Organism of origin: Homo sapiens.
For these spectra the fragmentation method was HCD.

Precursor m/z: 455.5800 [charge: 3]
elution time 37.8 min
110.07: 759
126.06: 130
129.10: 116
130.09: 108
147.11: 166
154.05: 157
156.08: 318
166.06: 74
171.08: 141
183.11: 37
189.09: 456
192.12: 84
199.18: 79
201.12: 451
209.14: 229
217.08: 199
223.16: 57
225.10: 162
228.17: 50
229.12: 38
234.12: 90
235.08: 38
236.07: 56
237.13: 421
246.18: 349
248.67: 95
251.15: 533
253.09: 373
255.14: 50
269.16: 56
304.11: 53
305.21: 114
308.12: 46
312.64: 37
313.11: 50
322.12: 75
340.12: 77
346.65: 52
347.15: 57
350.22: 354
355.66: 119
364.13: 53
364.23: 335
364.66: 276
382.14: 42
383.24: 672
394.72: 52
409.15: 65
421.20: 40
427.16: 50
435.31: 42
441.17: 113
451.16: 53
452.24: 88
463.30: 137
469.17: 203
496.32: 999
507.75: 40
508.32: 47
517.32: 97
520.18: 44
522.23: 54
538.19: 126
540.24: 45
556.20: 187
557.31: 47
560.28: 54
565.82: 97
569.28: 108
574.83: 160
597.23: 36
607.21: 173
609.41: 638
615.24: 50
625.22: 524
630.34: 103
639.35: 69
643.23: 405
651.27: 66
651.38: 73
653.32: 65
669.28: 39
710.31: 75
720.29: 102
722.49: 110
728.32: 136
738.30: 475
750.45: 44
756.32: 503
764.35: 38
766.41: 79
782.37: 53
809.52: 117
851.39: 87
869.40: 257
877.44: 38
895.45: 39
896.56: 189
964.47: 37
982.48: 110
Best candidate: SEDHSSLLLHVK 90%
Modifications: none
Elemental formula: C59H97N17O20
Error: +6.3 ppm
Intensity explained: 78%
Bond coverage: 10 of 11
Protein match: Asialoglycoprotein receptor 1 (ASGR1, P07306)
Species: Homo sapiens
Measured neutral mass: 1363.718 Da
Stretches of unproven order: D3-H4
Labelled peaks:
imm. H	110.07
y1-H2O	129.10
y1-NH3	130.09
y1	147.11
int SL-H2O	183.11
a2	189.09
y3++	192.12
int SL	201.12
int HV-CO	209.14
b2	217.08
int LH-CO	223.16
int HS	225.10
y2-H2O	228.17
b4++	235.08
int HV	237.13
y2	246.18
y4++	248.67
int LH	251.15
int DH	253.09
y5++	305.21
b6-H2O++	313.11
b6++	322.12
int DHS	340.12
int LHV	350.22
int EDH-H2O	364.13
int LLH	364.23
int EDH	382.14
y3	383.24
int DHSS	427.16
a4	441.17
b4-H2O	451.16
int LLHV	463.30
b4	469.17
y4	496.32
b5-H2O	538.19
b5	556.20
b10++	560.28
y10-H2O++	565.82
y10++	574.83
y5	609.41
a6	615.24
b6-H2O	625.22
y11-H2O++	630.34
y11++	639.35
b6	643.23
y6	722.49
a7	728.32
b7-H2O	738.30
b7	756.32
y7	809.52
b8-H2O	851.39
b8	869.40
y8	896.56
b9-H2O	964.47
b9	982.48